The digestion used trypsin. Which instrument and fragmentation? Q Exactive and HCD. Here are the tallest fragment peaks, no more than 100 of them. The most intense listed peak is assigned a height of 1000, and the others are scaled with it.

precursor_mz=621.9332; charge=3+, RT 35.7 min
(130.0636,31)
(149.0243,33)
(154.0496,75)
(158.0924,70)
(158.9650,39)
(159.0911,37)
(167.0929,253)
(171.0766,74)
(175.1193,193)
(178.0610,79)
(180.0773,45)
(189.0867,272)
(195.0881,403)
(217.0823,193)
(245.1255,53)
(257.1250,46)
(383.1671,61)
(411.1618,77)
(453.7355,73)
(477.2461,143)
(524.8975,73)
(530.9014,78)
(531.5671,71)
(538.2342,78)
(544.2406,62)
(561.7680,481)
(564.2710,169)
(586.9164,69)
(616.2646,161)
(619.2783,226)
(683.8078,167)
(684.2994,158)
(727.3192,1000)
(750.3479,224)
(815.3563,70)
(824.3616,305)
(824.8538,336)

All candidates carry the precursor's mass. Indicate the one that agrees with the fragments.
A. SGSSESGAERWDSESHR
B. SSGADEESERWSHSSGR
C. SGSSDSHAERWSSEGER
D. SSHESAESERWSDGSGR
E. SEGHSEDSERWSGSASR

The answer is SEGHSEDSERWSGSASR, option E.

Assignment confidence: very strong, 99%
Fragment annotation:
ion	m/z
y13++	727.32
y10++	561.77
internal GH	195.09
y15++	824.36
a2+	189.09
internal GH-CO	167.09
y11++	619.28
y7+	750.35
b2+	217.08
y1+	175.12
y6+	564.27
y12++	683.81
prec-NH3+++	616.26
y5+	477.25
y14+++	530.90
b4+	411.16
y8++	453.74
y1-NH3+	158.09
y15-H2O++	815.36
a4+	383.17
y2-NH3+	245.13
imm(W)	159.09